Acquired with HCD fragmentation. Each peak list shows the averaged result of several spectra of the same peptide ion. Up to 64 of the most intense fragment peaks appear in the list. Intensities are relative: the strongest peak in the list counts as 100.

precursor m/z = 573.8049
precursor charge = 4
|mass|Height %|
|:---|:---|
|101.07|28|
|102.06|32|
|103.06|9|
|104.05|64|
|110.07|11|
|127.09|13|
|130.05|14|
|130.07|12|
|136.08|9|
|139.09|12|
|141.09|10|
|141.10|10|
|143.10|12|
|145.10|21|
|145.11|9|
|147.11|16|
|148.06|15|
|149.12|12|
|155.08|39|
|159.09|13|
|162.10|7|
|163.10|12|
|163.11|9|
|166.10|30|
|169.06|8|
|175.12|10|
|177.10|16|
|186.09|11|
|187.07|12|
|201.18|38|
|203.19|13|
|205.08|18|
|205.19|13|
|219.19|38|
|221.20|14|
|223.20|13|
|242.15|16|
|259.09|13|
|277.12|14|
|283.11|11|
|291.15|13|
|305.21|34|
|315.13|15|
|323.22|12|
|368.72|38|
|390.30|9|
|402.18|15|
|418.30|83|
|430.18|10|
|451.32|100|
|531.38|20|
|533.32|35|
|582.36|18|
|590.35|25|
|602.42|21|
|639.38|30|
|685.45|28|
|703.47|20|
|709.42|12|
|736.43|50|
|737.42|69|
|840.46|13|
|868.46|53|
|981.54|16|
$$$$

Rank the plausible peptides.
(itraq8)-IN(deam)GFMIQGGGFEPGMK(itraq8) [99%]

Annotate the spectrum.
  451.32 y1
  582.36 y2
  639.38 y3
  736.43 y4
  368.72 y4++
  418.30 b1
  533.32 b2
  590.35 b3
  737.42 b4
  868.46 b5
  981.54 b6
  390.30 a1
  709.42 a4
  840.46 a5
  127.09 PG-CO internal
  155.08 PG internal
  186.09 QG internal
  242.15 IQ internal
  277.12 FE internal
  101.07 imm. Q
  102.06 imm. E
  104.05 imm. M
  305.21 tag ion

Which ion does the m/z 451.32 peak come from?
Peak m/z 451.32 -> y1: the last residue (K), charge 1+.

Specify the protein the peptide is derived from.
Peptidyl-prolyl cis-trans isomerase B (ppiB, P23869), residues 45 to 60.

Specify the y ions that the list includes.
y1, y2, y3 and y4.

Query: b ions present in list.
b1, b2, b3, b4, b5 and b6.